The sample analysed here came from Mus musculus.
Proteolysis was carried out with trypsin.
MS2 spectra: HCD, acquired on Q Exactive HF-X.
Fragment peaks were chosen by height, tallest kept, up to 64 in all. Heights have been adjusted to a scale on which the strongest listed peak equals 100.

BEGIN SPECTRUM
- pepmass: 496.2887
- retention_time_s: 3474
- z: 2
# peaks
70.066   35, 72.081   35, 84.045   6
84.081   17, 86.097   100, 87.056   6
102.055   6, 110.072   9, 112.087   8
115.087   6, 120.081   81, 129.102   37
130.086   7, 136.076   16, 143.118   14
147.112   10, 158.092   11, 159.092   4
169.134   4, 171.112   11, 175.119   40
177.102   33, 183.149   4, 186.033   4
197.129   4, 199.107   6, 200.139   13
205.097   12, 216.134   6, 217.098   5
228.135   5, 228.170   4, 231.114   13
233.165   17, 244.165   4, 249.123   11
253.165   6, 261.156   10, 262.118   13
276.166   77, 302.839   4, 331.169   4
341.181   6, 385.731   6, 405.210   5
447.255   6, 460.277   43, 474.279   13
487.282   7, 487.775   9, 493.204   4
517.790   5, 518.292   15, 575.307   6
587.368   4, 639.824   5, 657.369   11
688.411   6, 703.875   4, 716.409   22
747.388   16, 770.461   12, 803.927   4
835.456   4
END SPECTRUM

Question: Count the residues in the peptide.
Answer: Peptide length = 8 residues.

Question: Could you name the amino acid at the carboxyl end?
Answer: Arginine [R].

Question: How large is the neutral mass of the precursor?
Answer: That works out to 990.563 Da: (m/z − 1.00728) × 2.

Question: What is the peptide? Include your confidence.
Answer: {"GFIRLETR": "98%"}

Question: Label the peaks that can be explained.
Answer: 84.045 = E-H2O immonium, 86.097 = L/I immonium, 102.055 = E immonium, 112.087 = R-NH3 immonium, 120.081 = F immonium, 158.092 = y1-NH3, 175.119 = y1, 177.102 = a2, 205.097 = b2, 276.166 = y2, 385.731 = y6-NH3 2+, 405.210 = y3, 474.279 = b4, 487.282 = prec-H2O 2+, 487.775 = prec-NH3 2+, 518.292 = y4, 587.368 = b5, 657.369 = y5-NH3, 688.411 = a6, 716.409 = b6

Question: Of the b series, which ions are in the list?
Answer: b2, b4, b5 and b6.

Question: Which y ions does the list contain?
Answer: y1, y2, y3 and y4.

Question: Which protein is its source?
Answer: Non-POU domain-containing octamer-binding protein (Nono, Q99K48), residues 114 to 121.